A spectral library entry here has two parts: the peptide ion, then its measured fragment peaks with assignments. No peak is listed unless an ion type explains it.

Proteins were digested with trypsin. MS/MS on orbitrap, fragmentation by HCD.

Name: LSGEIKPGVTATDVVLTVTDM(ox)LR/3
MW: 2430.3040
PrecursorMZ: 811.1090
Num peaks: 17
173.128 21 a(2)
201.124 30 b(2)
387.187 26 b(4)
500.270 20 b(5)
587.314 30 y(5)-CH4SO
626.335 17 b(13)-H2O++
635.336 80 b(13)++
651.311 53 y(5)
750.380 59 y(6)
787.431 29 y(7)-CH4SO
851.427 100 y(7)
881.511 21 b(9)
964.515 68 y(8)
982.558 20 b(10)
1063.576 35 y(9)
1269.672 40 b(13)
1467.796 18 b(15)
Assignment confidence: 0.99